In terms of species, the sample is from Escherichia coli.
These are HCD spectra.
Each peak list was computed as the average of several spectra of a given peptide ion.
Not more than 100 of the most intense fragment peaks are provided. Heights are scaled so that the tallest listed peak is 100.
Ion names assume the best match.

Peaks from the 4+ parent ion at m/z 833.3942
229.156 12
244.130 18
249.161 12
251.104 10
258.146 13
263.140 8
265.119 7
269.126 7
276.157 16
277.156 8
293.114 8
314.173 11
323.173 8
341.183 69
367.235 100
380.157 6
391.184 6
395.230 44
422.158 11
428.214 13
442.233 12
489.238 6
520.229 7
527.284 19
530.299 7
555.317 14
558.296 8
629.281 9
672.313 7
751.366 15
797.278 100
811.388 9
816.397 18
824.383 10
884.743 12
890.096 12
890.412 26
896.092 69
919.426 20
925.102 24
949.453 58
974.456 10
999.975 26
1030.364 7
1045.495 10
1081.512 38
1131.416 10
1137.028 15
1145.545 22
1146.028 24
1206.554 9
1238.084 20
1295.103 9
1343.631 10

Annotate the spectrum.
ion	m/z
y2 +EK	276.16
y3 +D	391.18
y4 +E	520.23
y6 +YK	811.39
y7 +Y	974.46
y8 +A	1045.50
y15++	949.45
y16++ +T	999.98
y17++ +Y	1081.51
y18++ +Q	1145.55
y20++ +GQ	1238.08
y21++ +N	1295.10
y22++ +P	1343.63
y22+++	896.09
y23+++ +S	925.10
b4	395.23
b5 +Y	558.30
y2-H2O	258.15
y18-NH3++	1137.03
b3-NH3	265.12
a4	367.24
a5	530.30
int PNG	269.13
int EQVA	428.21
y18++ isotope	1146.03

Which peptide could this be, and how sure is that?
Q[-17.0265]IGIYSPNGQQYTPQDREQVAYYKEDEK
Estimated probability: 99%
Close rivals: nothing close

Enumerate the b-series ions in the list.
b4 and b5.

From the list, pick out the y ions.
y2, y3, y4, y6, y7, y8, y15, y16, y17, y18, y20, y21, y22 and y23.

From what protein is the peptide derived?
Pyruvate dehydrogenase E1 component (aceE, P0AFG8), residues 535 to 562.

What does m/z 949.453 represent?
Identity of m/z 949.453: y15++ - the last 15 residues (PQDREQVAYYKEDEK), charge 2+.